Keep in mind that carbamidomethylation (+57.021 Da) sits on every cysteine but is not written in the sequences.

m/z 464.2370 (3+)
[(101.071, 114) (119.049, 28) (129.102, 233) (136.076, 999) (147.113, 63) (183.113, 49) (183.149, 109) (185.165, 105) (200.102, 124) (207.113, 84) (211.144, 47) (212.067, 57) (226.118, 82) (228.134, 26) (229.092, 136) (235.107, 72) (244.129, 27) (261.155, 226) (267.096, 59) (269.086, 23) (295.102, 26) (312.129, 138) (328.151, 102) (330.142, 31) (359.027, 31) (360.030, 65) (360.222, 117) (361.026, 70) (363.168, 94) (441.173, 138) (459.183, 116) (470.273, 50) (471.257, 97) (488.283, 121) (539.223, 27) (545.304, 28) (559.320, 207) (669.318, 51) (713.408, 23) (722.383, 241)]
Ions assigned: 147.113 (y1 +K) | 261.155 (y2 +N) | 360.222 (y3 +V) | 488.283 (y4 +Q) | 559.320 (y5 +A) | 722.383 (y6 +Y) | 229.092 (b2 +NN) | 330.142 (b3 +T) | 459.183 (b4 +E) | 669.318 (b6 +PI) | 129.102 (y1-H2O) | 244.129 (y2-NH3) | 470.273 (y4-H2O) | 471.257 (y4-NH3) | 212.067 (b2-NH3) | 312.129 (b3-H2O) | 441.173 (b4-H2O) | 183.149 (internal PI-CO) | 200.102 (internal AQ) | 207.113 (internal YA-CO) | 211.144 (internal PI) | 228.134 (internal QV) | 235.107 (internal YA) | 328.151 (internal TEP) | 363.168 (internal YAQ) | 101.071 (immonium Q) | 136.076 (immonium Y)
Candidate sequences:
  NNTEPIYAQVNK (prob. 0.99)
PTMs: none
Chemical formula: C60H95N17O21
Calculated monoisotopic mass: 1389.6888 Da
Precursor error: +0.2 ppm
Matched intensity: 86%
Backbone bonds with an ion: 9 of 11
Protein: CagA (cagA, Q8KZH7)
Protein's organism: Helicobacter pylori

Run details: Conditions of this sample: organism: Helicobacter pylori. The digest was prepared with trypsin.